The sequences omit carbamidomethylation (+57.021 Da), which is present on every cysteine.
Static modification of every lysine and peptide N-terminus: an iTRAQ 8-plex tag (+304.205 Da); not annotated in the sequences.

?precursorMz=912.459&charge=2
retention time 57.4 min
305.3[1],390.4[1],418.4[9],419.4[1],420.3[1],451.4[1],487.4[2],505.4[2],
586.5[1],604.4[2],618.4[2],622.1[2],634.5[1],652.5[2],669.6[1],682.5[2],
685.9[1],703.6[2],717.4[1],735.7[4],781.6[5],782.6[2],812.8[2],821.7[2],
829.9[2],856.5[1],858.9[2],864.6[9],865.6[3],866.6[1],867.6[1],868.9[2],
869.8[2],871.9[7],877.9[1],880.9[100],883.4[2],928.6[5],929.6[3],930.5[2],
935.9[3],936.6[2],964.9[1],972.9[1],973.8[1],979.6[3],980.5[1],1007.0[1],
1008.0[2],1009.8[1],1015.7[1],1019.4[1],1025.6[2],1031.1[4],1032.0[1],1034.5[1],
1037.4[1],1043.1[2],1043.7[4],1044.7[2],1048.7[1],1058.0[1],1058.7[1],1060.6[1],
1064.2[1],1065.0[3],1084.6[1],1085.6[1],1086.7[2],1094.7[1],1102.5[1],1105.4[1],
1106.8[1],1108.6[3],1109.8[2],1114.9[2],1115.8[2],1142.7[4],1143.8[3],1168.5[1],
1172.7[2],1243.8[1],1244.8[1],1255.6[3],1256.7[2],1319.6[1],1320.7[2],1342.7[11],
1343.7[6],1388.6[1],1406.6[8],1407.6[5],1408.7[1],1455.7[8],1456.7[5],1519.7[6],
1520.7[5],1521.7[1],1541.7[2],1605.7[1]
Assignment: LSFEDFVTM[Oxidation]TASR
How sure: 0.90
Monoisotopic mass: 1822.9078 Da; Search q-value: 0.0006; Source protein: Peflin (Pef1, Q641Z8); Precursor neutral mass: 1822.903 Da; Order not fixed by the main ion series: E4-D5, T8-R13
Peaks accounted for:
682.5  y(6)
928.6  y(8)
1172.7  y(10)
1406.6  y(12)
418.4  b(1)
505.4  b(2)
1043.7  b(6)
1142.7  b(7)
419.4  b(1) iso1
929.6  y(8) iso1
1044.7  b(6) iso1
1143.8  b(7) iso1
1407.6  y(12) iso1

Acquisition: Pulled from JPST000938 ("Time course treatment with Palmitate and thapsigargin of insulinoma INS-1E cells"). The sample comes from Rattus rattus. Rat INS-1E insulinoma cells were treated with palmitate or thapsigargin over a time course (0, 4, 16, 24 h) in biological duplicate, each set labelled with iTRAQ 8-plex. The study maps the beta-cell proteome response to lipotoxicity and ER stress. Experimental condition: material: INS-1E insulinoma cells; strain: INS-1E. Protein digestion was performed with trypsin. Note that the data were acquired on LTQ Orbitrap Velos with CID fragmentation. Low-resolution MS/MS; allow 0.5 m/z on fragment masses.